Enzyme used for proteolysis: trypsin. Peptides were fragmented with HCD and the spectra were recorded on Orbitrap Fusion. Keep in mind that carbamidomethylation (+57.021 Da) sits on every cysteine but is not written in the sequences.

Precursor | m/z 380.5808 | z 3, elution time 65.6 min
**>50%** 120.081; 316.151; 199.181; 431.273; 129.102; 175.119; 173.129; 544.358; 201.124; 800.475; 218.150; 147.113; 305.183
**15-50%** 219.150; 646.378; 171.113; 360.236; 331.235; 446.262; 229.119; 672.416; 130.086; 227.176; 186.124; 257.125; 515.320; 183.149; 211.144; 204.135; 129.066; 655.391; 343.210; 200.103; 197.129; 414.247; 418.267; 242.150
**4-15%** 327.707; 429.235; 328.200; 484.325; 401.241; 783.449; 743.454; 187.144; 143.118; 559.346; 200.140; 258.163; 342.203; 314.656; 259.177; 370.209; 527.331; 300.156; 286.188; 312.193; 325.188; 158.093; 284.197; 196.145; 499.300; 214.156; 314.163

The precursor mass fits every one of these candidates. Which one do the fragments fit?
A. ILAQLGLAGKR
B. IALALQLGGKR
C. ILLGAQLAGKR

Answer: C
The counts of b and y ions that match are 5 for A, 2 for B and 8 for C.

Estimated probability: 99%
Ions assigned:
ion	m/z
y1-NH3	158.093
y1	175.119
a2	199.181
b2	227.176
internal LGA	242.150
internal GAQ	257.125
internal LLG	284.197
y2-NH3	286.188
y6-NH3 2+	328.200
y3-NH3	343.210
y3	360.236
internal LGAQ	370.209
y4-NH3	414.247
y4	431.273
y5-NH3	527.331
y5	544.358
y6-NH3	655.391
y6	672.416
y7	743.454
y8-NH3	783.449
y8	800.475